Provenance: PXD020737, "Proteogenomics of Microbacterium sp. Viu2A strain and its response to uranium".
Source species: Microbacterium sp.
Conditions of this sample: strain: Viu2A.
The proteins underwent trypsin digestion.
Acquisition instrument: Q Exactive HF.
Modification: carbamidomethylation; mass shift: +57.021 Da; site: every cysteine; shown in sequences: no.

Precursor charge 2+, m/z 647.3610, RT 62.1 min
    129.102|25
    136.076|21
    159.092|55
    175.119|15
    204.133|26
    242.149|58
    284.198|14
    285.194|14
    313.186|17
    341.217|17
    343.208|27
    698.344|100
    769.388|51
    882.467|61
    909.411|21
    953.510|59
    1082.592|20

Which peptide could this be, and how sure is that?
AGIVALAPEEPAR
Conf.: 99%

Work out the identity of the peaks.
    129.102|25 [n/a]
    136.076|21 [n/a]
    159.092|55 [n/a]
    175.119|15 [y1]
    204.133|26 [n/a]
    242.149|58 [b3]
    284.198|14 [int. IVA]
    285.194|14 [n/a]
    313.186|17 [n/a]
    341.217|17 [b4]
    343.208|27 [y3]
    698.344|100 [y6]
    769.388|51 [y7]
    882.467|61 [y8]
    909.411|21 [n/a]
    953.510|59 [y9]
    1082.592|20 [n/a]